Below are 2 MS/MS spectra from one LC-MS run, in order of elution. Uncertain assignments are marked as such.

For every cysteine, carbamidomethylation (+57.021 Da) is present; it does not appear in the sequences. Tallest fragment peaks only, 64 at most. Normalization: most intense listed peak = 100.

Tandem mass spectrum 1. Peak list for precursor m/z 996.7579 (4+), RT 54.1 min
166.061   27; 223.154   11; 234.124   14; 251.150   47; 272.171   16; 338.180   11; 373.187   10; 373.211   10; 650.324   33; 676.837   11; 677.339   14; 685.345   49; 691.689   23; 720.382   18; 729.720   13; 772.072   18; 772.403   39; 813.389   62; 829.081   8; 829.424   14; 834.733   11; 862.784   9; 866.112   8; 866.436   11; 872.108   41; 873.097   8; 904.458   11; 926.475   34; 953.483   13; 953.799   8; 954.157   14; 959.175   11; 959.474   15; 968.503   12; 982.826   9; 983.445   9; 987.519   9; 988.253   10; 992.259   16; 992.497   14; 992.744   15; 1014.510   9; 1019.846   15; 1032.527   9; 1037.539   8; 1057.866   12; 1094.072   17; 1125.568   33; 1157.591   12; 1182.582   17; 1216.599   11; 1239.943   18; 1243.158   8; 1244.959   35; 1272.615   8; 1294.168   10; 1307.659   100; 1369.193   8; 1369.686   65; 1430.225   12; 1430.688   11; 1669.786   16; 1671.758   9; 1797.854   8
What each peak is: 223.154 -> a2 | 251.150 -> b2 | 272.171 -> y2 | 338.180 -> b3 | 373.187 -> internal-PFQ | 650.324 -> y5 | 676.837 -> y11-NH3^2 | 677.339 -> y11-NH3^2+i | 685.345 -> y11^2 | 691.689 -> b18^3 | 772.072 -> b20^3 | 772.403 -> b20^3+i | 813.389 -> y6 | 829.081 -> b23^3 | 872.108 -> b24^3 | 904.458 -> b25^3 | 926.475 -> y7 | 953.483 -> b26^3 | 992.259 -> precursor-NH3^4 | 1019.846 -> b28^3 | 1125.568 -> y9 | 1157.591 -> b20^2 | 1244.959 -> y33^3 | 1307.659 -> b24^2 | 1369.686 -> y11 | 1669.786 -> y15 | 1797.854 -> y16
Candidate: IHSLSSNKPQRPVFTHENIQGGGEPFQALYNYTPR at M+1
Match confidence: 80%
Alternative assignments: another sequence or form 20%
Measured neutral mass: 3983.002 Da (M+1 peak)

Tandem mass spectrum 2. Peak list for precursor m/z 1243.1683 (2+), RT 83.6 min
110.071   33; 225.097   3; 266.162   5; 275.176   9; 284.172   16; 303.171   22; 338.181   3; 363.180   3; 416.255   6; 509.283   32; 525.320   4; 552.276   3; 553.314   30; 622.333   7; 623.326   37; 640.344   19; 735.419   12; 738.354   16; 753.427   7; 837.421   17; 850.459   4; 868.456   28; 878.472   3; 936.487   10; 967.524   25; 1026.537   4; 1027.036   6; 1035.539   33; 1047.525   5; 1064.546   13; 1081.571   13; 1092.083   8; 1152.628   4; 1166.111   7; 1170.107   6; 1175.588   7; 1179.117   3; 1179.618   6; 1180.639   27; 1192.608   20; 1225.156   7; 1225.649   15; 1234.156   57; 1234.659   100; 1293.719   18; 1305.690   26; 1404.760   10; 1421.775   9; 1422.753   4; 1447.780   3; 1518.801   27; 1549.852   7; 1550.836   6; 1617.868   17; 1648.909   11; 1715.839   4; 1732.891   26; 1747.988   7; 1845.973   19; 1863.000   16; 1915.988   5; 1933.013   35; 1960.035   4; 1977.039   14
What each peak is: 110.071 -> imm(H) | 225.097 -> internal-HS | 266.162 -> y2-H2O | 275.176 -> a2 | 284.172 -> y2 | 303.171 -> b2 | 338.181 -> internal-IHS | 363.180 -> internal-PQH | 416.255 -> b3 | 509.283 -> y4 | 525.320 -> a4 | 553.314 -> b4 | 622.333 -> b5-H2O | 623.326 -> y5 | 640.344 -> b5 | 735.419 -> b6-H2O | 738.354 -> y6 | 753.427 -> b6 | 837.421 -> y7 | 868.456 -> b7 | 936.487 -> y8 | 967.524 -> b8 | 1026.537 -> y18-H2O^2 | 1027.036 -> y18-NH3^2 | 1035.539 -> y18^2 | 1047.525 -> y9-NH3 | 1064.546 -> y9 | 1081.571 -> b9 | 1092.083 -> y19^2 | 1170.107 -> b20^2 | 1175.588 -> y10-NH3 | 1180.639 -> b10 | 1192.608 -> y10 | 1234.156 -> precursor-H2O^2 | 1234.659 -> precursor-NH3^2 | 1293.719 -> b11 | 1305.690 -> y11 | 1404.760 -> y12 | 1421.775 -> b12 | 1518.801 -> y13 | 1617.868 -> y14 | 1648.909 -> b14 | 1732.891 -> y15 | 1747.988 -> b15 | 1845.973 -> y16 | 1863.000 -> b16 | 1915.988 -> y17-NH3 | 1933.013 -> y17 | 1977.039 -> b17
Candidate: [+42.0106]-IFIHSLDVNVIQQVVDNPQHK
Match confidence: 99%
Matched intensity: 92%
Taxon: Homo sapiens
Measured neutral mass: 2484.322 Da
Order not shown by the fragments: I1-F2, P18-Q19

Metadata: Taxon: Homo sapiens. Enzyme used for proteolysis: trypsin. Fragmentation by HCD.